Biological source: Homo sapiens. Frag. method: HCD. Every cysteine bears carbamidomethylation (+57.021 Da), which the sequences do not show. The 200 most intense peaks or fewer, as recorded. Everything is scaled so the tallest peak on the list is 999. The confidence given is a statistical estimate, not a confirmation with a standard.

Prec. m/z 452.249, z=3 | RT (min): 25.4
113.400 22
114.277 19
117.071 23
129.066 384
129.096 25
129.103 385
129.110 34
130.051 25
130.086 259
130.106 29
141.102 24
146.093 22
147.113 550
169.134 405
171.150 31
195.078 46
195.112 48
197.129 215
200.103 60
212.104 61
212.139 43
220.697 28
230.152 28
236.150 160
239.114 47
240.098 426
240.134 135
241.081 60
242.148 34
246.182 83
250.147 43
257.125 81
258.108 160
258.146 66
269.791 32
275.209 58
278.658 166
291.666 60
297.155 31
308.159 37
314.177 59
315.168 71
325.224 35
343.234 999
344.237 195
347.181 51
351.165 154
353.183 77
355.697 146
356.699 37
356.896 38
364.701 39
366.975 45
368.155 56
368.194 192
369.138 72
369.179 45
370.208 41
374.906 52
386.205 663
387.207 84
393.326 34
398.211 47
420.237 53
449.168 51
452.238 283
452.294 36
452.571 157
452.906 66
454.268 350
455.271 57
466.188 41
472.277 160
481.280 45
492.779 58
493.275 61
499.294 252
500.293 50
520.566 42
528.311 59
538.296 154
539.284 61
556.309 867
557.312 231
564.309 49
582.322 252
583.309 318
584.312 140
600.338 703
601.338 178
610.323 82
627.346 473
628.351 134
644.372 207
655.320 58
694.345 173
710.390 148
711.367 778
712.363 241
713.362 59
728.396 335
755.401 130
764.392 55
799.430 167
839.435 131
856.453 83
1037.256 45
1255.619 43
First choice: KEQLGAQQEPVK
Estimated probability: 99%
Elemental formula: C58H99N17O20 | Species: Homo sapiens | Observed mass: 1353.725 Da | Stretches of unproven order: K1-E2
Annotated peaks:
* 147.113 = y1
* 246.182 = y2
* 343.234 = y3
* 472.277 = y4
* 600.338 = y5
* 728.396 = y6
* 364.701 = y6(2+)
* 799.430 = y7
* 856.453 = y8
* 258.146 = b2
* 386.205 = b3
* 250.147 = b4(2+)
* 556.309 = b5
* 278.658 = b5(2+)
* 627.346 = b6
* 314.177 = b6(2+)
* 755.401 = b7
* 129.103 = y1-H2O
* 130.086 = y1-NH3
* 325.224 = y3-H2O
* 454.268 = y4-H2O
* 582.322 = y5-H2O
* 583.309 = y5-NH3
* 291.666 = y5-H2O(2+)
* 710.390 = y6-H2O
* 711.367 = y6-NH3
* 355.697 = y6-H2O(2+)
* 839.435 = y8-NH3
* 240.134 = b2-H2O
* 368.194 = b3-H2O
* 369.179 = b3-NH3
* 481.280 = b4-H2O
* 538.296 = b5-H2O
* 539.284 = b5-NH3
* 610.323 = b6-NH3
* 230.152 = a2
* 528.311 = a5
* 129.066 = internal GA
* 169.134 = internal PV-CO
* 197.129 = internal PV
* 200.103 = internal AQ
* 240.098 = internal EQ-H2O
* 242.148 = internal QL
* 257.125 = internal QQ
* 258.108 = internal EQ
* 370.208 = internal QLGA
* 344.237 = y3+i
* 387.207 = b3+i
* 455.271 = y4-H2O+i
* 557.312 = b5+i
* 584.312 = y5-NH3+i
* 601.338 = y5+i
* 628.351 = b6+i